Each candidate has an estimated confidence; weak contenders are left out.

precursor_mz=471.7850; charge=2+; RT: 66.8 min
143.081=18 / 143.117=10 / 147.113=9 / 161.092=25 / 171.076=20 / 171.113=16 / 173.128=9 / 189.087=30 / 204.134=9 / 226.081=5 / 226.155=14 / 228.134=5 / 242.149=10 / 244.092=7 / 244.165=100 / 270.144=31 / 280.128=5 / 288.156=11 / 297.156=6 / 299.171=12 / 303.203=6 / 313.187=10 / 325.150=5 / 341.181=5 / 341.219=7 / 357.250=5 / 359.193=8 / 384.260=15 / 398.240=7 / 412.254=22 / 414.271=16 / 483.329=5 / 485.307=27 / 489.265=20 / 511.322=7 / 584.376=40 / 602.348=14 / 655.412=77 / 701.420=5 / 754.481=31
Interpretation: STVAVAGLPK
Confidence in the match: 99%
Calculated mass: 941.5546 Da | Mass error: +0.9 ppm | Bonds covered: 8 of 9 | Precursor neutral mass: 941.555 Da
What each peak is:
internal VA-CO: 143.117
y1: 147.113
a2: 161.092
b2-H2O: 171.076
internal VA: 171.113
b2: 189.087
y2-H2O: 226.155
internal VAG: 228.134
internal AVA: 242.149
y2: 244.165
b3-H2O: 270.144
b3: 288.156
internal AVAG: 299.171
b4-H2O: 341.181
internal VAVA: 341.219
y3: 357.250
b4: 359.193
y4: 414.271
y5: 485.307
y6: 584.376
y7: 655.412
y8: 754.481
Apparently also in the isolation window: ENVLGEVGK [z=2] - y2 204.134, b2 244.092, y3 303.203, y5 489.265, y6 602.348, y7 701.420

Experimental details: Sample details: organism: Bdellovibrio bacteriovorus; material: cells; extract: whole cell extract; method: Q Exactive, HCD, 120 min gradient. Proteolysis: trypsin. Which fragmentation method? HCD.